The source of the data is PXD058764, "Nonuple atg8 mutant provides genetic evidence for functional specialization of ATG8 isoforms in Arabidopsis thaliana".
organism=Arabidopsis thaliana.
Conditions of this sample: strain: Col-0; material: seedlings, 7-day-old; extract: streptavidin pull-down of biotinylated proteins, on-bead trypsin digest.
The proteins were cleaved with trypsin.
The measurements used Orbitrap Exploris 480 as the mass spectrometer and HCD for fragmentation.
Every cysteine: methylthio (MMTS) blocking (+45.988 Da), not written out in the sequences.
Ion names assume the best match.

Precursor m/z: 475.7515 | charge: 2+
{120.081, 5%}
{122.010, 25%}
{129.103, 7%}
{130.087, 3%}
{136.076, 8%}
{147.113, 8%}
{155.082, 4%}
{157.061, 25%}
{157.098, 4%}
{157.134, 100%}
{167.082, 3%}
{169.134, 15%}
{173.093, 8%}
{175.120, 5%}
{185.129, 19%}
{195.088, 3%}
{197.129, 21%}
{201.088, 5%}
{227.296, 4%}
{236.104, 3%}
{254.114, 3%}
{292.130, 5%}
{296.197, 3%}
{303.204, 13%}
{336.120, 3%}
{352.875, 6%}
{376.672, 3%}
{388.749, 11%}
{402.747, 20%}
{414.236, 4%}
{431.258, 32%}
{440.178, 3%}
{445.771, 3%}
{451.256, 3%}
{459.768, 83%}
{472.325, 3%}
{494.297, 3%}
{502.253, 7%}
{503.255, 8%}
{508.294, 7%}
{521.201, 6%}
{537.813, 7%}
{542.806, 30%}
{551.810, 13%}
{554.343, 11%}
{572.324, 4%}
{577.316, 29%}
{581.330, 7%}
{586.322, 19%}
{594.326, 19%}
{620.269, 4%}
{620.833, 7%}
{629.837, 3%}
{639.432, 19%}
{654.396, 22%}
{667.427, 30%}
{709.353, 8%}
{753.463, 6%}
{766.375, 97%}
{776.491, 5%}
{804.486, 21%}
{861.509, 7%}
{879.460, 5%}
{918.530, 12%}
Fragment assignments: a2 157.134, y7 766.375, y4 431.258, y5 594.326, b2 185.129, y3 303.204, Y immonium 136.076, y1 147.113, y6 709.353, y1-H2O 129.103, y8 879.460, y4-NH3 414.236, y1-NH3 130.087, int. GDY 336.120
Match: ALGDYQGVK [99%]
Chemical formula: C42H67N11O14
Error: +1.6 ppm
Intensity explained: 37%
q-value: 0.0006
Neutral mass: 949.488 Da
Stretches of unproven order: G7-V8